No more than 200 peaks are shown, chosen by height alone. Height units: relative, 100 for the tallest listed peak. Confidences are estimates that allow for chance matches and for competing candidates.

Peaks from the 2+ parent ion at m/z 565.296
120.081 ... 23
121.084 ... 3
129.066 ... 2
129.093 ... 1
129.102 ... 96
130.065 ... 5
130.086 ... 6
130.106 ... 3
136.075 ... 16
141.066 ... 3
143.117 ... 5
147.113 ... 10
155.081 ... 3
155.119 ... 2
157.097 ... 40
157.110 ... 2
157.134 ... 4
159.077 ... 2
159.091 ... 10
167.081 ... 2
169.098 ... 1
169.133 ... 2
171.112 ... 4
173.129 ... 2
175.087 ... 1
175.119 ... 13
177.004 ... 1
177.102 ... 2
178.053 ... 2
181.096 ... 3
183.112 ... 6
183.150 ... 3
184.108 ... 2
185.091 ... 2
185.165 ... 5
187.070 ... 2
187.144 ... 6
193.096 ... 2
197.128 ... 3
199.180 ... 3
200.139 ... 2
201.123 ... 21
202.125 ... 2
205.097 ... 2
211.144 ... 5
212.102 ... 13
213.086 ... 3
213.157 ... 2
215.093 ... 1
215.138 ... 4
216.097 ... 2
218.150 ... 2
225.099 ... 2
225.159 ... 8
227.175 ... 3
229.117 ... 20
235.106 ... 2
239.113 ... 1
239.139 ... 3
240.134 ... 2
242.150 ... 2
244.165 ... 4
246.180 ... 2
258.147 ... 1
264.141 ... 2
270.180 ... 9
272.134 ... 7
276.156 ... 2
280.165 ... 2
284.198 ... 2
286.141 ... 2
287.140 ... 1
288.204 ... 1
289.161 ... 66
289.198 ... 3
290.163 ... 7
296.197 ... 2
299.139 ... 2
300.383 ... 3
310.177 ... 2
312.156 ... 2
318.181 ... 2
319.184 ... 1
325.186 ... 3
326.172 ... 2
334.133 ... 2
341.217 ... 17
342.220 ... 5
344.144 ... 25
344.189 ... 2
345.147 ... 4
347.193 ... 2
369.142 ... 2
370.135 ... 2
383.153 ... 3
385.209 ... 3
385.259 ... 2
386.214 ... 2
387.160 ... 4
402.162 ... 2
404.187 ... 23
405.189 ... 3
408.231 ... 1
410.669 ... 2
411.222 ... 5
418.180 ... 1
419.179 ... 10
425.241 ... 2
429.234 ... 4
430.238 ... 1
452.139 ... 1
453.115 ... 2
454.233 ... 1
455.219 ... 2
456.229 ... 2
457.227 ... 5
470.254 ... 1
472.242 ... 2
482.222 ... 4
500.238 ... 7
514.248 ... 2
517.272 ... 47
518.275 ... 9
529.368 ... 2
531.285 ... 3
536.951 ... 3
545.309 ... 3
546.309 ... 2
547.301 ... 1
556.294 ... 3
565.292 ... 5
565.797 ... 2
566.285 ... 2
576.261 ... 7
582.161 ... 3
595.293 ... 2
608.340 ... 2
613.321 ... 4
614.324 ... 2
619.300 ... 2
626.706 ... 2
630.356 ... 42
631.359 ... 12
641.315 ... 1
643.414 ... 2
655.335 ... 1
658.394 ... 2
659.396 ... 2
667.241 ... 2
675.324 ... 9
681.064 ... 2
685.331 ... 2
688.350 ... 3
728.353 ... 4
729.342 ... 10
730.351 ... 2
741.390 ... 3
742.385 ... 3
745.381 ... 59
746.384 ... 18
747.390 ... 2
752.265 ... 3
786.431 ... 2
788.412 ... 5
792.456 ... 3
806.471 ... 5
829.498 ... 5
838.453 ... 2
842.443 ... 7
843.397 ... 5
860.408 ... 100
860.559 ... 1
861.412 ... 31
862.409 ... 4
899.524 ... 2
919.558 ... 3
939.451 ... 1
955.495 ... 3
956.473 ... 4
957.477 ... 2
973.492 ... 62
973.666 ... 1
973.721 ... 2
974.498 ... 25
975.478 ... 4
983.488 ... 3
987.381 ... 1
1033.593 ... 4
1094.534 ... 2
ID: GVLN(+0.98)DLLDNR 99%
Modified residues: deamidation on N4; Molecular formula: C47H80N14O18; Calculated monoisotopic mass: 1128.5775 Da; Cleavages seen: 8 of 9; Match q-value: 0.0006; Protein: ATP synthase subunit b, chloroplastic (atpF, P56759); Order not fixed by the main ion series: G1-V2
Ions assigned: 129.102 a2 | 130.106 a2 isotope | 157.097 b2 | 175.119 y1 | 185.165 int VL-CO | 199.180 int LL-CO | 201.123 int LN(+0.98)-CO | 202.125 int LN(+0.98)-CO isotope | 213.157 int VL | 227.175 int LL | 229.117 int LN(+0.98) | 270.180 b3 | 272.134 y2-NH3 | 289.161 y2 | 290.163 y2 isotope | 344.144 int LN(+0.98)D | 345.147 int LN(+0.98)D isotope | 385.209 b4 | 387.160 y3-NH3 | 404.187 y3 | 405.189 y3 isotope | 457.227 int LN(+0.98)DL | 472.242 a5 | 482.222 b5-H2O | 500.238 b5 | 517.272 y4 | 518.275 y4 isotope | 556.294 precursor-H2O 2+ | 565.292 precursor 2+ | 565.797 precursor 2+ isotope | 613.321 b6 | 614.324 b6 isotope | 630.356 y5 | 631.359 y5 isotope | 728.353 y6-NH3 | 745.381 y6 | 746.384 y6 isotope | 747.390 y6 2nd isotope | 860.408 y7 | 861.412 y7 isotope | 862.409 y7 2nd isotope | 956.473 y8-NH3 | 957.477 y8-NH3 isotope | 973.492 y8 | 974.498 y8 isotope

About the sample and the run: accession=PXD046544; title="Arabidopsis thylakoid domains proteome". Derived from Arabidopsis thaliana. Thylakoids from rosettes solubilised with digitonin, fractions pelleted by differential centrifugation; short SDS-PAGE, in-gel trypsin digestion; C18 nanoLC 60 min gradient, Q Exactive HF data-dependent MS/MS, iRT peptides spiked. Sample details: strain: Col-0; genotype: wild type; material: thylakoid stroma lamellae fraction. Protease used: trypsin. Which fragmentation method? HCD.